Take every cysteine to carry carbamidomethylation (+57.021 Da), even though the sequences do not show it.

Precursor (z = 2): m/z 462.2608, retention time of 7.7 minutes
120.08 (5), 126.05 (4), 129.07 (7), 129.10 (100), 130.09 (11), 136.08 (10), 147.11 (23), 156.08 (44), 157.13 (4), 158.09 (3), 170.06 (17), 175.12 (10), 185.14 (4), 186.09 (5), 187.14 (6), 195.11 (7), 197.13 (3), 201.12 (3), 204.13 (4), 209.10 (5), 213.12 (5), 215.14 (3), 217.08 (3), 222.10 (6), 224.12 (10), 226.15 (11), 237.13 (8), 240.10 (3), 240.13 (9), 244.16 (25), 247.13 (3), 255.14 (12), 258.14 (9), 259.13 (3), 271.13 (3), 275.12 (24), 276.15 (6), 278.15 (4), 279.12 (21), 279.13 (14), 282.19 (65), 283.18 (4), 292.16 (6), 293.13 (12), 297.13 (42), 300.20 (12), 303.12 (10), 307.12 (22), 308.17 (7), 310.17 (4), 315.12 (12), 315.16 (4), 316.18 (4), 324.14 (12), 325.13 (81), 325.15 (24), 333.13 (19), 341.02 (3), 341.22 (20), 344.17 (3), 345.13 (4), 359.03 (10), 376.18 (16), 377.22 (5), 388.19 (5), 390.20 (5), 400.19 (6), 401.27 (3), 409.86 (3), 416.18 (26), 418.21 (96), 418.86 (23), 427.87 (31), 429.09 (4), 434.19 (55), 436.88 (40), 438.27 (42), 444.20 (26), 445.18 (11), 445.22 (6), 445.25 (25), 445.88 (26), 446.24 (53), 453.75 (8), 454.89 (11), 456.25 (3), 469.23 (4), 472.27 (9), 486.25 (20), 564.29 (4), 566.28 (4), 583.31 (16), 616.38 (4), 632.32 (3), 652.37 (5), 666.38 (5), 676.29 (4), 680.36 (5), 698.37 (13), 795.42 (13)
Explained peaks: 129.10 = y1-H2O, 438.27 = y4, 244.16 = y2, 147.11 = y1, 486.25 = b4, 341.22 = y3, 583.31 = b5, 795.42 = y7, 130.09 = y1-NH3, 226.15 = y2-H2O, 258.14 = b2, 240.13 = b2-H2O, 453.75 = precursor-NH3^2, 292.16 = b5^2, 680.36 = b6, 666.38 = y6, 652.37 = a6, 469.23 = b4-NH3, 566.28 = b5-NH3
Possible sequences: {"KEEVPPPK": 0.90}
PTMs: none
Precursor error: -5.8 ppm
Share of listed intensity explained: 23%
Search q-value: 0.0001
From protein: Titin (Ttn, A2ASS6)
Measured neutral mass: 922.507 Da

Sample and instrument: Sample origin: Mus musculus. Experimental condition: strain: C57BL/6J; material: quadriceps muscle; extract: multiplexed kinase inhibitor bead enrichment. Protein cleavage by trypsin. MS instrument: Q Exactive HF | fragmentation: HCD.